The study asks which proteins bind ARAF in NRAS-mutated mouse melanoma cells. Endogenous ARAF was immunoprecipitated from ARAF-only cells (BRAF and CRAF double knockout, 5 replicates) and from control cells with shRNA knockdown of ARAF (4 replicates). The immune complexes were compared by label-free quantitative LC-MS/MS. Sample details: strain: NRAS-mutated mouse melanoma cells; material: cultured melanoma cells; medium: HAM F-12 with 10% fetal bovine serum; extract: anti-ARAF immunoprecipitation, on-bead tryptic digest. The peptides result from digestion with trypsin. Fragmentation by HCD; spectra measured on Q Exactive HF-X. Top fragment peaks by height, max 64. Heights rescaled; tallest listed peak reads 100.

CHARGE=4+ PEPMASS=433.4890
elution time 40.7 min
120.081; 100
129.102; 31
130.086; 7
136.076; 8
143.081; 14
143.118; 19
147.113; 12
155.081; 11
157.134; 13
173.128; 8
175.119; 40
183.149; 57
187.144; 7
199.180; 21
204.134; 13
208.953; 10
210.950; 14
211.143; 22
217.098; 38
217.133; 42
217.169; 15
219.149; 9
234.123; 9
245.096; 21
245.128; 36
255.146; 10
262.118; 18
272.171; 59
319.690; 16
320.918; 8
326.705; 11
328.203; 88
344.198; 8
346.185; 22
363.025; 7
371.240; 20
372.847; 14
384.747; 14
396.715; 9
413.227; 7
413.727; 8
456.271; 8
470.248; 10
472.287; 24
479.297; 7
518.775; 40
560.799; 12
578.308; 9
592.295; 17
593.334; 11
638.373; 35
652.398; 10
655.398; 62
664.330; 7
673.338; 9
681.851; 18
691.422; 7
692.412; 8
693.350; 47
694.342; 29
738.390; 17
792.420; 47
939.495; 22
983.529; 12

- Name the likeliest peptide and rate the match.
  AALLNQHYQVNFKGK
How sure: 99%
Competing matches: none close

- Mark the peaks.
  m/z 147.113: y1
m/z 204.134: y2
m/z 479.297: y4
m/z 692.412: y6
m/z 983.529: y8
m/z 560.799: y9(2+)
m/z 681.851: y11(2+)
m/z 738.390: y12(2+)
m/z 143.081: b2
m/z 129.102: y1-18
m/z 130.086: y1-17
m/z 673.338: y11-17(2+)
m/z 120.081: immonium F
m/z 136.076: immonium Y

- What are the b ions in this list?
  b2.